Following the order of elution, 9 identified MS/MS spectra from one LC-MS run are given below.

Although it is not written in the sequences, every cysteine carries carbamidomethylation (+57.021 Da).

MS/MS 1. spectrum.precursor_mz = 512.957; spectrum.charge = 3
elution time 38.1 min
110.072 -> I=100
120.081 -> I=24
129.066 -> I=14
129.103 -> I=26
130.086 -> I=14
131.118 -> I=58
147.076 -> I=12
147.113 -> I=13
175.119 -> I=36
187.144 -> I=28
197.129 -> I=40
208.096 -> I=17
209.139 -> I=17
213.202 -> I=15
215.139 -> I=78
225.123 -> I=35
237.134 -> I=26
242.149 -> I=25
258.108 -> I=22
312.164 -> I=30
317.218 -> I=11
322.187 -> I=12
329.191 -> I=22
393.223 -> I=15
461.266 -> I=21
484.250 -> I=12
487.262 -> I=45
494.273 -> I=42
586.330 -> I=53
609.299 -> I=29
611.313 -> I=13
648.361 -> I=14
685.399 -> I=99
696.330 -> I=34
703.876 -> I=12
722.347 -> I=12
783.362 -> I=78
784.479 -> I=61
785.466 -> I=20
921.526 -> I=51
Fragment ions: 175.119 (y1 +R), 329.191 (y3 +PG), 487.262 (y5 +GT), 586.330 (y6 +V), 685.399 (y7 +V), 921.526 (y9 +HV), 461.266 (y9++), 648.361 (y13++), 242.149 (b2 +LQ), 312.164 (y3-NH3), 703.876 (y14-NH3++), 225.123 (b2-NH3), 209.139 (internal VH-CO), 237.134 (internal VH), 110.072 (imm. H)
Assignment: LQSSTVHVVVGTPGR
Est. probability: 0.99
Modifications: none

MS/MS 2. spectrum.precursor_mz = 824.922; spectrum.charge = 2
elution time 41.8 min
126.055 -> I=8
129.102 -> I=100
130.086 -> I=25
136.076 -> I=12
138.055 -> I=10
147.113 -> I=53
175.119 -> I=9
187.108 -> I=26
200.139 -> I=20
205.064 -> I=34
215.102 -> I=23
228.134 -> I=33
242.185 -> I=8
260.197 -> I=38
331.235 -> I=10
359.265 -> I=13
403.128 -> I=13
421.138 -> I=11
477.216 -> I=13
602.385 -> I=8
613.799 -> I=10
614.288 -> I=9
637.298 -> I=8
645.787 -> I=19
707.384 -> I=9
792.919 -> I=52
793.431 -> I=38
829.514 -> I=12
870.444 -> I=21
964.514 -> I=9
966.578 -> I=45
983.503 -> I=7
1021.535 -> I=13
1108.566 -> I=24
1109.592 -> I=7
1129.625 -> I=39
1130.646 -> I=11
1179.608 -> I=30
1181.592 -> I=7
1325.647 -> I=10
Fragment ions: 147.113 (y1 +K), 260.197 (y2 +I), 359.265 (y3 +V), 602.385 (y5 +KD), 829.514 (y7 +NL), 966.578 (y8 +H), 1129.625 (y9 +Y), 205.064 (b2 +M[Oxidation]G), 421.138 (b4 +SE), 645.787 (b11++), 129.102 (y1-H2O), 130.086 (y1-NH3), 242.185 (y2-H2O), 403.128 (b4-H2O), 1325.647 (b12-CH4SO), 792.919 (precursor-CH4SO++), 136.076 (imm. Y)
Assignment: M[Oxidation]GSEVYHNLKDVIK
Est. probability: 0.99
Modifications: oxidation on M1

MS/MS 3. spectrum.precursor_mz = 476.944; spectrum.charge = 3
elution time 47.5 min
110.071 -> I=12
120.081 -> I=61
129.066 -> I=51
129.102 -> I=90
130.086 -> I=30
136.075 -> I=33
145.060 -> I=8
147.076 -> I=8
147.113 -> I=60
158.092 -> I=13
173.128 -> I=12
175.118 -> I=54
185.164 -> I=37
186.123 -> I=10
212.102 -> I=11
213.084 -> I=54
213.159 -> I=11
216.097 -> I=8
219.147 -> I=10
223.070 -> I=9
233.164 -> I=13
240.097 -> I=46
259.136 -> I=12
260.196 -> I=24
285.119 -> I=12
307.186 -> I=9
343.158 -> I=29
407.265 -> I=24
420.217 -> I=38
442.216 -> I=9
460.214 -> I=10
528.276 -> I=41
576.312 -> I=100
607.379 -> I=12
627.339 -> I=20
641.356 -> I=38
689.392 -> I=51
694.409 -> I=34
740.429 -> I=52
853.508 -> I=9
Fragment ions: 175.118 (y1 +R), 420.217 (y4 +GST), 576.312 (y6 +VG), 689.392 (y7 +L), 186.123 (b2 +GK), 528.276 (b5 +IND), 641.356 (b6 +I), 740.429 (b7 +V), 853.508 (b8 +L), 158.092 (y1-NH3), 259.136 (y2-NH3), 460.214 (y5-NH3), 343.158 (internal IND)
Assignment: GKINDIVLVGGSTR
Est. probability: 0.99
Modifications: none

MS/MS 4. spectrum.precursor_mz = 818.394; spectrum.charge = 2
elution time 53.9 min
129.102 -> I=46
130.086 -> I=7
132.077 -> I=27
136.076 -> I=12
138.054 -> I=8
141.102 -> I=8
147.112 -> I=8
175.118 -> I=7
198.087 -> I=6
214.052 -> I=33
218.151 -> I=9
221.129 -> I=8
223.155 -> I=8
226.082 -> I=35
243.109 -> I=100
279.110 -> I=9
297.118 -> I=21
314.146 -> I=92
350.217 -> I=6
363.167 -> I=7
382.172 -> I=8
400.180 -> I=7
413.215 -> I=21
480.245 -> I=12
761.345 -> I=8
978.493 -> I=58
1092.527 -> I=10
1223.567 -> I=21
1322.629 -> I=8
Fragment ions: 147.112 (y1 +K), 218.151 (y2 +A), 480.245 (y4 +FD), 978.493 (y9), 1092.527 (y10 +N), 1223.567 (y11 +M), 1322.629 (y12 +V), 243.109 (b2 +NQ), 314.146 (b3 +A), 413.215 (b4 +V), 129.102 (y1-H2O), 130.086 (y1-NH3), 226.082 (b2-NH3), 297.118 (b3-NH3), 400.180 (internal PSNT)
Assignment: NQAVMNPSNTVFDAK
Est. probability: 0.99
Modifications: none

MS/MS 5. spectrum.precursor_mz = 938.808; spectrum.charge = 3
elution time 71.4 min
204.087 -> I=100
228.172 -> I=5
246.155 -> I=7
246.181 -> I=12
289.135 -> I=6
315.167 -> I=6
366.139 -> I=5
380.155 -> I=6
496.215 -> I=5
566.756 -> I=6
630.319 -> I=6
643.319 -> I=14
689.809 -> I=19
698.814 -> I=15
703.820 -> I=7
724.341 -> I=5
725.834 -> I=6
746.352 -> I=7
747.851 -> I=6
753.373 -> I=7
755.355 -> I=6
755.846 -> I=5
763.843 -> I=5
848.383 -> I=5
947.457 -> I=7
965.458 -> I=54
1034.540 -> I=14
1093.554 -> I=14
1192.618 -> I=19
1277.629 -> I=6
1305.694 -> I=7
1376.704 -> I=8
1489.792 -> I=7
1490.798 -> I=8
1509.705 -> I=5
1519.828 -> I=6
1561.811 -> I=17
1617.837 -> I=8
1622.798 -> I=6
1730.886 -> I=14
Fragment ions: 246.181 (y2 +VK), 753.373 (y6), 965.458 (y8 +PD), 1093.554 (y9 +K), 1192.618 (y10 +V), 1305.694 (y11 +I), 1519.828 (y13 +TL), 289.135 (b2 +CK), 566.756 (b9++), 698.814 (b11++ +YT), 1509.705 (b12 +L), 755.355 (b12++), 1622.798 (b13 +I), 228.172 (y2-H2O), 947.457 (y8-H2O), 689.809 (b11-H2O++), 746.352 (b12-H2O++)
Assignment: CKDDVYTHLYTLIVKPDNTYEVK
Est. probability: 0.90
Modifications: only the fixed ones

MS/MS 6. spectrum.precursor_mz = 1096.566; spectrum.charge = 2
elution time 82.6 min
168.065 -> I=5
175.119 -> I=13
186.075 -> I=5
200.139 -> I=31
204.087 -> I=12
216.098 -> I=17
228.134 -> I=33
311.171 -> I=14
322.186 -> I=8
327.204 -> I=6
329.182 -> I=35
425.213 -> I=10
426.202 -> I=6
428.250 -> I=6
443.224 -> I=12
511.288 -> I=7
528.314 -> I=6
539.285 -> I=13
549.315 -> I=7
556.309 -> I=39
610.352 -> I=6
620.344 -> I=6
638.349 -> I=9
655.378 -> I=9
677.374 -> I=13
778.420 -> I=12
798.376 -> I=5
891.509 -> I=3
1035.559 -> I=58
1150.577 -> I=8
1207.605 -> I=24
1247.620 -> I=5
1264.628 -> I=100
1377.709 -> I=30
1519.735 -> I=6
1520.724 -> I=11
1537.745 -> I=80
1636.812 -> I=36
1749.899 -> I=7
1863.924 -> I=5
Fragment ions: 175.119 (y1 +R), 322.186 (y2 +F), 549.315 (y4 +NI), 677.374 (y6 +GA), 778.420 (y7 +T), 891.509 (y8 +L), 1035.559 (y10 +GS), 1150.577 (y11 +D), 1207.605 (y12 +G), 1264.628 (y13 +G), 1377.709 (y14 +I), 1537.745 (y15 +C), 1636.812 (y16 +V), 1749.899 (y17 +L), 1863.924 (y18 +N), 228.134 (b2 +NI), 329.182 (b3 +T), 443.224 (b4 +N), 556.309 (b5 +L), 655.378 (b6 +V), 1519.735 (y15-H2O), 1520.724 (y15-NH3), 311.171 (b3-H2O), 425.213 (b4-H2O), 426.202 (b4-NH3), 539.285 (b5-NH3), 638.349 (b6-NH3), 798.376 (b7-NH3), 200.139 (a2), 528.314 (a5), 216.098 (internal TN), 327.204 (internal NLV), 428.250 (internal TNLV)
Assignment: NITNLVCIGGDGSLTGANIFR
Est. probability: 0.99
Modifications: only the fixed ones

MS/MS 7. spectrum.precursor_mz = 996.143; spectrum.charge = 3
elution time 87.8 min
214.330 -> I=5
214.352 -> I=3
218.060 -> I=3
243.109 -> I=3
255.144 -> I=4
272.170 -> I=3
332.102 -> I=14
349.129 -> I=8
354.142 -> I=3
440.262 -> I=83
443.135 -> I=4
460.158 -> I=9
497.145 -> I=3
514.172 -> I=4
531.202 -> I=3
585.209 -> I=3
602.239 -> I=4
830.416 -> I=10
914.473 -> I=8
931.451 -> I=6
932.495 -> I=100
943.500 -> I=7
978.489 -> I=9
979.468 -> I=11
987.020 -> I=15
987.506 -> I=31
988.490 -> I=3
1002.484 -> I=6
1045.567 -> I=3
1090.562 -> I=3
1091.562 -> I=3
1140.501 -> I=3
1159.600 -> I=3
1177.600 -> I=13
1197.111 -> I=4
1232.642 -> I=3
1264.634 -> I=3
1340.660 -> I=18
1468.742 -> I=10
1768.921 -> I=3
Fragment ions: 272.170 (y2 +PR), 440.262 (y4 +PA), 830.416 (y7 +QFD), 943.500 (y8 +L), 1090.562 (y9 +F), 1177.600 (y10 +S), 1340.660 (y11 +Y), 1468.742 (y12 +K), 218.060 (b2 +CG), 332.102 (b3 +N), 460.158 (b4 +Q), 531.202 (b5 +A), 602.239 (b6 +A), 255.144 (y2-NH3), 1159.600 (y10-H2O), 443.135 (b4-NH3), 514.172 (b5-NH3), 585.209 (b6-NH3), 243.109 (internal NQ), 1091.562 (y9 isotope)
Assignment: CGNQAAIM[Oxidation]ELDDALKYSFLQFDPAPR
Est. probability: 0.99
Modifications: oxidation on M8

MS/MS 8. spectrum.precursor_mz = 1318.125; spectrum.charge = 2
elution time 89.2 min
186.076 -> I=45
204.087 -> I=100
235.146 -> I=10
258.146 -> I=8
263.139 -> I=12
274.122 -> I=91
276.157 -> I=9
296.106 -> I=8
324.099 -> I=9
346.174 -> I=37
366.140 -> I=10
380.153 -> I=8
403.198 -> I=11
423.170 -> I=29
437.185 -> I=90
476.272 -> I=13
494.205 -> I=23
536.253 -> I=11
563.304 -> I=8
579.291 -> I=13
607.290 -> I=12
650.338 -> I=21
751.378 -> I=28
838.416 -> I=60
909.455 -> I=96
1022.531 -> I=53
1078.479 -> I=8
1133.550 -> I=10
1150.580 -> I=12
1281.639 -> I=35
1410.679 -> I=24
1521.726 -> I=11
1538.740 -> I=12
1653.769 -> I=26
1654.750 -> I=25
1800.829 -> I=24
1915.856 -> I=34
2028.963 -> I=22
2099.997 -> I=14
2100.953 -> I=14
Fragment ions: 276.157 (y2 +EK), 476.272 (y4 +SL), 563.304 (y5 +S), 650.338 (y6 +S), 751.378 (y7 +T), 838.416 (y8 +S), 909.455 (y9 +A), 1022.531 (y10 +I), 1150.580 (y11 +Q), 1281.639 (y12 +M), 1410.679 (y13 +E), 1538.740 (y14 +Q), 1653.769 (y15 +D), 1800.829 (y16 +F), 1915.856 (y17 +D), 2028.963 (y18 +L), 2099.997 (y19 +A), 274.122 (b2 +LC), 437.185 (b3 +Y), 536.253 (b4 +V), 607.290 (b5 +A), 258.146 (y2-H2O), 1521.726 (y14-NH3), 235.146 (internal YV-CO), 263.139 (internal YV), 296.106 (internal CY-CO), 324.099 (internal CY), 423.170 (internal CYV), 494.205 (internal CYVA)
Assignment: LCYVALDFDQEMQIASTSSSLEK
Est. probability: 0.90
Modifications: only the fixed ones

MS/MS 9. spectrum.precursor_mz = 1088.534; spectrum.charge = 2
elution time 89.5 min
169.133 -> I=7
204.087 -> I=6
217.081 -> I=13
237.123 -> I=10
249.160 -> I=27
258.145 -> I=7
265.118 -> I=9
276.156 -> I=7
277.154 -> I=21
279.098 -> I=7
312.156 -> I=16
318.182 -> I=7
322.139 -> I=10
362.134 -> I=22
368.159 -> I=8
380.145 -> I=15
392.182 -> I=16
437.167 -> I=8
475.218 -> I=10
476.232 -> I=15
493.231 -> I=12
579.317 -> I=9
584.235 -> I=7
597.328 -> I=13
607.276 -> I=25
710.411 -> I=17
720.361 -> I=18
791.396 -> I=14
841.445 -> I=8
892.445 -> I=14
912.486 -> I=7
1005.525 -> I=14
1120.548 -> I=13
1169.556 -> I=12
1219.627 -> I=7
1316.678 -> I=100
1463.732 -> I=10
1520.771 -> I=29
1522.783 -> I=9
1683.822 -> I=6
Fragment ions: 276.156 (y2 +EK), 476.232 (y4 +AE), 607.276 (y5 +M), 720.361 (y6 +L), 791.396 (y7 +A), 892.445 (y8 +T), 1005.525 (y9 +L), 1120.548 (y10 +D), 1219.627 (y11 +V), 1316.678 (y12 +P), 1463.732 (y13 +F), 1520.771 (y14 +G), 1683.822 (y15 +Y), 277.154 (b2 +LY), 392.182 (b3 +D), 493.231 (b4 +T), 258.145 (y2-H2O), 475.218 (b4-H2O), 249.160 (a2), 217.081 (internal DT), 237.123 (internal TY-CO), 265.118 (internal TY), 279.098 (internal YD), 312.156 (internal PVD), 322.139 (internal TYG), 362.134 (internal YDT-H2O), 368.159 (internal YGF), 380.145 (internal YDT), 437.167 (internal DTYG), 597.328 (internal PVDLTA)
Assignment: LYDTYGFPVDLTALMAEEK
Est. probability: 0.99
Modifications: none

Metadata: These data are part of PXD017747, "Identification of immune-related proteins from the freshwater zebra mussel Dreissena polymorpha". Source species: Dreissena polymorpha. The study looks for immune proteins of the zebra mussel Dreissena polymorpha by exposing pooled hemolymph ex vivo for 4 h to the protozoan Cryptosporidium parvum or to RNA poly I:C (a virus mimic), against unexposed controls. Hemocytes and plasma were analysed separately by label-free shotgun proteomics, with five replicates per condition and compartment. Enzymatic digestion was performed using trypsin. The mass spectrometer used for acquisition was Q Exactive HF.